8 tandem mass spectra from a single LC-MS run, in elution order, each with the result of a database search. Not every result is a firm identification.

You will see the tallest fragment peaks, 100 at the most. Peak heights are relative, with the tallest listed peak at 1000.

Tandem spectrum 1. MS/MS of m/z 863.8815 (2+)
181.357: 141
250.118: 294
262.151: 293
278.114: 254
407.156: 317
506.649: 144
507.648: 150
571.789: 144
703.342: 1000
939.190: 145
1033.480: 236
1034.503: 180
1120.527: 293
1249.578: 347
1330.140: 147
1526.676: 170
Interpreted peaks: 262.151 y2, 703.342 y7, 1033.480 y11, 1120.527 y12, 1249.578 y13, 278.114 b2, 407.156 b3, 250.118 a2
Proposed sequence: NYEAESSSGVPGTADSR, probability 90%
Error: +2.5 ppm
Backbone bonds with an ion: 7 of 16
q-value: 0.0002
Precursor neutral mass: 1725.748 Da
Cleavage: one end was not made by the enzyme

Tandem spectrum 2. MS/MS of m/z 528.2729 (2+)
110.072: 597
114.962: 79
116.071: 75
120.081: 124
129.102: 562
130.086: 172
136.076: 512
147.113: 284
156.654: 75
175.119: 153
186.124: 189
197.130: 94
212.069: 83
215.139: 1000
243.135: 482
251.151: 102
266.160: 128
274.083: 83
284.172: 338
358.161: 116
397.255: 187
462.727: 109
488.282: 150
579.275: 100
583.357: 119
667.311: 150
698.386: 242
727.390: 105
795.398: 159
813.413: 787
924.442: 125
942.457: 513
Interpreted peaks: 147.113 y1, 284.172 y2, 397.255 y3, 583.357 y5, 698.386 y6, 813.413 y7, 942.457 y8, 243.135 b2, 358.161 b3, 129.102 y1-H2O, 130.086 y1-NH3, 266.160 y2-H2O, 795.398 y7-H2O, 924.442 y8-H2O, 462.727 y8-H2O(2+), 215.139 a2, 251.151 int. LH, 110.072 H immonium
Proposed sequence: LEDDSVLHK, probability 99%
Error: +1.7 ppm
Backbone bonds with an ion: 7 of 8
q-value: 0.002
Precursor neutral mass: 1054.531 Da
Cleavage: one end was not made by the enzyme

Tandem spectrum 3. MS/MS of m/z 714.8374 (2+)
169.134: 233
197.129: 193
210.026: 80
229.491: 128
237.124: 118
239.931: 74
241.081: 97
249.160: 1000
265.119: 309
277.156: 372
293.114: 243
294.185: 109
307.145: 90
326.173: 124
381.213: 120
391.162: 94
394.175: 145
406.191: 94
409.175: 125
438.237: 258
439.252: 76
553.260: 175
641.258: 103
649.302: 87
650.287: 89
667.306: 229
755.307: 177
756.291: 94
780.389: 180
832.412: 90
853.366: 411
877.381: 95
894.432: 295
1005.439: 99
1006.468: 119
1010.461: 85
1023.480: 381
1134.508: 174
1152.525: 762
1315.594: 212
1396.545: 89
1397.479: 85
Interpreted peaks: 294.185 y2, 381.213 y3, 438.237 y4, 553.260 y5, 667.306 y6, 780.389 y7, 894.432 y8, 1023.480 y9, 1152.525 y10, 1315.594 y11, 277.156 b2, 406.191 b3, 649.302 y6-H2O, 650.287 y6-NH3, 1134.508 y10-H2O, 249.160 a2, 265.119 int. YE-CO, 293.114 int. YE
Proposed sequence: IYEENLNN(deam)GSFK, probability 98%
Error: +2.4 ppm
Backbone bonds with an ion: 10 of 11
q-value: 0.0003
Precursor neutral mass: 1427.660 Da

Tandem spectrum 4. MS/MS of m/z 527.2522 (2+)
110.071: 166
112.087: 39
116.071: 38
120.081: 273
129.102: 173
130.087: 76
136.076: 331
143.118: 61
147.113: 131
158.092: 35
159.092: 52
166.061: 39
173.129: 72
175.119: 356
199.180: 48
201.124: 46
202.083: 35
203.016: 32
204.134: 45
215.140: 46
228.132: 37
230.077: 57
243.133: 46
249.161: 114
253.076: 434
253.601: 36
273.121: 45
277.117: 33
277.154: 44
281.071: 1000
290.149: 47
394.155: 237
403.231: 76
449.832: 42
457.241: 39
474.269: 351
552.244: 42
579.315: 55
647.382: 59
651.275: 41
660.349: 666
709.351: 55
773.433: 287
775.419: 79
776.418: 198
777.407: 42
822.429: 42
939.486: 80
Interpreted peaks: 175.119 y1, 290.149 y2, 403.231 y3, 474.269 y4, 660.349 y5, 773.433 y6, 281.071 b2, 394.155 b3, 651.275 b5, 158.092 y1-NH3, 273.121 y2-NH3, 457.241 y4-NH3, 253.076 a2, 110.071 H immonium, 112.087 R-NH3 immonium, 159.092 W immonium
Proposed sequence: C(pyrocam)HLWALDR, probability 75%
Precursor neutral mass: 1052.490 Da

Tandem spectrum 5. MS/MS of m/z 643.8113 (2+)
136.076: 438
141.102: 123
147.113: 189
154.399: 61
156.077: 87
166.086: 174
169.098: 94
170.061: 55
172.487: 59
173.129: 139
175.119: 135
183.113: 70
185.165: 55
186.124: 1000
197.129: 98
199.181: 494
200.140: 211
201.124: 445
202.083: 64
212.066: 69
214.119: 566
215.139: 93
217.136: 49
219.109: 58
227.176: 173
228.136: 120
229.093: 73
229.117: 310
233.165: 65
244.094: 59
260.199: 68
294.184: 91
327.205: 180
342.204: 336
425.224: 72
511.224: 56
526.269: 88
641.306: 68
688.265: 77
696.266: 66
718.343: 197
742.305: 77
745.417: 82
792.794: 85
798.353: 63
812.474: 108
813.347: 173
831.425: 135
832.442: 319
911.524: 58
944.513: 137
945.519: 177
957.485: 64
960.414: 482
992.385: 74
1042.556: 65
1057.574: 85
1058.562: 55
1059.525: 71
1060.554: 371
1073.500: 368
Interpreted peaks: 147.113 y1, 294.184 y2, 425.224 y3, 526.269 y4, 641.306 y5, 813.347 y7, 960.414 y8, 1073.500 y9, 214.119 b2, 327.205 b3, 186.124 a2
Proposed sequence: NVIFGDDTMFK, probability 99%
Error: +5.3 ppm
Backbone bonds with an ion: 8 of 10
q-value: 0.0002
Precursor neutral mass: 1285.608 Da
Cleavage: one end was not made by the enzyme

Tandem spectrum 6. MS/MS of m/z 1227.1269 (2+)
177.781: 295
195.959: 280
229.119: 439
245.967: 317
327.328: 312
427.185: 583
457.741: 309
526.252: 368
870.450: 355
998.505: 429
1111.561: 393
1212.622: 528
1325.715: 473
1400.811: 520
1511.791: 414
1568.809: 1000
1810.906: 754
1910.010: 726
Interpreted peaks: 998.505 y9, 1111.561 y10, 1212.622 y11, 1325.715 y12, 1511.791 y13, 1568.809 y14, 1810.906 y16, 1910.010 y17, 229.119 b2, 427.185 b4-H2O, 526.252 b5-H2O
Proposed sequence: VEESVVNQGWITLQEAGIN(-nh3)LDR, probability 20%; or VEESVVNQGWITLQ(-nh3)EAGINLDR, probability 15%
The peaks do not settle the modification site.
Precursor neutral mass: 2452.239 Da

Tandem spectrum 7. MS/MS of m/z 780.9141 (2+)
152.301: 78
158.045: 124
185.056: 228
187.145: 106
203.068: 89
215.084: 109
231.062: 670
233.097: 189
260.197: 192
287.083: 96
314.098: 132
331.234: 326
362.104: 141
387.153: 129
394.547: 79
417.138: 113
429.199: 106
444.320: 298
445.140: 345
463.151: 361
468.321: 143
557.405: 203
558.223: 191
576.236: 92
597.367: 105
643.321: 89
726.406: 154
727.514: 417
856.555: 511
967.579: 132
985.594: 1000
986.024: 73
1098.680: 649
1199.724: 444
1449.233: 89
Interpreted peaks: 260.197 y2, 331.234 y3, 444.320 y4, 557.405 y5, 727.514 y7, 856.555 y8, 985.594 y9, 1098.680 y10, 1199.724 y11, 231.062 b2, 362.104 b3, 463.151 b4, 576.236 b5, 967.579 y9-H2O, 445.140 b4-H2O, 558.223 b5-H2O, 203.068 a2, 215.084 int. MT-H2O, 233.097 int. MT, 429.199 int. LEEG
Proposed sequence: N(deam)DMTLEEGLLLALK, probability 98%
Error: +1.3 ppm
Backbone bonds with an ion: 10 of 13
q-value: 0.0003
Precursor neutral mass: 1559.814 Da

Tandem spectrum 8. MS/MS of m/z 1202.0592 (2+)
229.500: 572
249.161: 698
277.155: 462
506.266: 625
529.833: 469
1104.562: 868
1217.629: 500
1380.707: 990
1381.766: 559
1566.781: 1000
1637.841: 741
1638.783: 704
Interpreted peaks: 506.266 y4, 1104.562 y9, 1217.629 y10, 1380.707 y11, 1566.781 y13, 277.155 b2, 249.161 a2
Proposed sequence: LYGEDGMAGEYIEDQIIDLMK, probability 90%
Error: +0.7 ppm
Backbone bonds with an ion: 6 of 20
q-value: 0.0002
Precursor neutral mass: 2402.104 Da
Cleavage: one end was not made by the enzyme

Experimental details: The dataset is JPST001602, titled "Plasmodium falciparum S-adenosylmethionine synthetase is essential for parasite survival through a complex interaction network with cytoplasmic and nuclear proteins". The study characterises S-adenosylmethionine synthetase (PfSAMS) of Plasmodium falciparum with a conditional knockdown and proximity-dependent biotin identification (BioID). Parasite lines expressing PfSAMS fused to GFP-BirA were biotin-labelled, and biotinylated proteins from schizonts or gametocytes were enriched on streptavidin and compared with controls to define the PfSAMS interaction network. Conditions of this sample: organism: Plasmodium falciparum; strain: NF54; extract: streptavidin pull-down of biotinylated proteins; method: nanoLC-MS/MS Orbitrap Exploris 480 DDA positive mode. The proteins had been digested by trypsin. The data were collected using HCD fragmentation.